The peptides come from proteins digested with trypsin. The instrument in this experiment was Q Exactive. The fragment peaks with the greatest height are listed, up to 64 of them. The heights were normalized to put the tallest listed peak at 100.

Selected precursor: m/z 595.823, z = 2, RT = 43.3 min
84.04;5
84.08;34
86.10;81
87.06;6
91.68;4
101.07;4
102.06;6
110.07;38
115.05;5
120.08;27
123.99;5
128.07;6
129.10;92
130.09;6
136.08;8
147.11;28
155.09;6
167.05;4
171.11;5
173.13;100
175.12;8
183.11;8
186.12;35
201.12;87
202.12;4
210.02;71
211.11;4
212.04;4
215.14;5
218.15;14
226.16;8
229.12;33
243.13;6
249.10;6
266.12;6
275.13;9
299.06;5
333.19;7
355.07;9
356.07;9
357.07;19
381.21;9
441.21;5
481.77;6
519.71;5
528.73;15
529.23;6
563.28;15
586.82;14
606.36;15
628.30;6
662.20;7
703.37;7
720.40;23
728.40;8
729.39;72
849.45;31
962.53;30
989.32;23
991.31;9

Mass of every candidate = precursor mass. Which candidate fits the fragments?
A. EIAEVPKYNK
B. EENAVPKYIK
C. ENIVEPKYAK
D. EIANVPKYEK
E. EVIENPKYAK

Answer: E (EVIENPKYAK). The matched b and y ions number 2 for A, 1 for B, 4 for C, 2 for D and 9 for E.

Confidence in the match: almost certain, 99%
Fragment annotation: y1 +K = 147.11, y2 +A = 218.15, y3 +Y = 381.21, y5 +PK = 606.36, y6 +N = 720.40, y7 +E = 849.45, y8 +I = 962.53, y8(2+) = 481.77, b2 +EV = 229.12, y1-18 = 129.10, y1-17 = 130.09, y6-17 = 703.37, b2-18 = 211.11, a1 = 102.06, a2 = 201.12, precursor-18(2+) = 586.82, Imm-E-18 = 84.04, Imm-K-17 = 84.08, Imm-L/I = 86.10, Imm-N = 87.06, Imm-Y = 136.08